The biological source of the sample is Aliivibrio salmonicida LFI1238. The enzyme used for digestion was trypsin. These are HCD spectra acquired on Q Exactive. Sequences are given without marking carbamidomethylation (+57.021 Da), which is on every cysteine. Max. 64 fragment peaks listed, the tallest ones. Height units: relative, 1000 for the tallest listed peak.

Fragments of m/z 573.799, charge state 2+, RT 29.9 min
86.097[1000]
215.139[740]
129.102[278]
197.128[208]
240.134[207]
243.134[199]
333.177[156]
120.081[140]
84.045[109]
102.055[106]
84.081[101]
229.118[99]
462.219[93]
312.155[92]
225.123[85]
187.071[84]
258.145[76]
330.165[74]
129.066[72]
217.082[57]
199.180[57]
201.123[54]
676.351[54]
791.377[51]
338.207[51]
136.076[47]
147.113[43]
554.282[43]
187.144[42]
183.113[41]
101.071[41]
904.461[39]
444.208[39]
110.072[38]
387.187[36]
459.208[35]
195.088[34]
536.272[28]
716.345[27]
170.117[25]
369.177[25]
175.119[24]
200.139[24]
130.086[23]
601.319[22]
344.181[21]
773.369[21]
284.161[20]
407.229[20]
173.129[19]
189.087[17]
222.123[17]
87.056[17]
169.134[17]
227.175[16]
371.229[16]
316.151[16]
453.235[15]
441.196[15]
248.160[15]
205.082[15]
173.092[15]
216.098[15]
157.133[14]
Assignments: y2 +EG at 205.082, y3 +K at 333.177, y4 +E at 462.219, y6 +TI at 676.351, y7 +D at 791.377, y8 +L at 904.461, b2 +EI at 243.134, y2-H2O at 187.071, y3-NH3 at 316.151, y4-H2O at 444.208, y6-NH3++ at 330.165, y7-H2O at 773.369, y7-H2O++ at 387.187, b2-H2O at 225.123, b3-H2O at 338.207, b4-H2O at 453.235, b5-H2O at 554.282, a1 at 102.055, a2 at 215.139, int. DT-CO at 189.087, int. IL-CO at 199.180, int. LD-CO at 201.123, int. DT at 217.082, int. IL at 227.175, int. LD at 229.118, int. EK-H2O at 240.134, int. EK at 258.145, int. TIE at 344.181, int. IEK at 371.229, int. DTIE at 459.208, immonium E-H2O at 84.045, immonium K-NH3 at 84.081, immonium L/I at 86.097
Rank 1: EILDTIEKEG 0.99
Theoretical neutral mass: 1145.5816 Da
Share of listed intensity explained: 72%
From protein: Na(+)-translocating NADH-quinone reductase subunit A (nqrA, B6EIC3)
Protein positions: 437-446
Residues whose order the peaks leave open: E1-I2, T5-I6, E9-G10